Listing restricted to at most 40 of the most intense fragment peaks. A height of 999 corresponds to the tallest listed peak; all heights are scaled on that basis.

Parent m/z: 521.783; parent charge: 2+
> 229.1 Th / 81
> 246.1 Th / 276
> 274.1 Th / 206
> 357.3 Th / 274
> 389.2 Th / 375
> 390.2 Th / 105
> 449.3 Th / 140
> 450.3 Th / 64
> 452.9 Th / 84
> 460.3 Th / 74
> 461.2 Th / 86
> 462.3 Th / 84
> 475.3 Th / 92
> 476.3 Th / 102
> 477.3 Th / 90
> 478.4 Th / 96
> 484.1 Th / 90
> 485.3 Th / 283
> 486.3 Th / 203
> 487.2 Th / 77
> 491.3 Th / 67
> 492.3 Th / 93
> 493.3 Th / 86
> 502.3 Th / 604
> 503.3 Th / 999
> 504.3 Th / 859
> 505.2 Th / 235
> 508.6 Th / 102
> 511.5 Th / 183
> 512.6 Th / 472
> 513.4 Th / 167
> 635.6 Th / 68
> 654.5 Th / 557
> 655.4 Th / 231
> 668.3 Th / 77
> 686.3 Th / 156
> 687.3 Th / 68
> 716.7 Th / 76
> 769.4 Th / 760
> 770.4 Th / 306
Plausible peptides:
#1 C(cam)LDPSLPLK (0.98)
Mods: carbamidomethylation on C1; Monoisotopic mass: 1041.5529 Da; Protein match: Complement component C1q receptor (CD93, Q9NPY3); Location: 104-112; Organism: Homo sapiens
Ions assigned: 246.1 -> a2, 274.1 -> b2, 357.3 -> y3, 389.2 -> b3, 390.2 -> b3 isotope, 512.6 -> prec-H2O 2+, 654.5 -> y6, 655.4 -> y6 isotope, 668.3 -> b6-H2O, 686.3 -> b6, 687.3 -> b6 isotope, 769.4 -> y7, 770.4 -> y7 isotope

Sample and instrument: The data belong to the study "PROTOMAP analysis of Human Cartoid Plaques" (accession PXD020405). Origin (species): Homo sapiens. Sample details: material: carotid atherosclerotic plaque tissue; clinical group: carotid atherosclerosis; method: SDS-PAGE in-gel tryptic digest, label-free LC-MS/MS; fraction: gel band 6. The protease here was trypsin. The experiment used CID for fragmentation. Expect fragment mass errors of up to 0.5 m/z.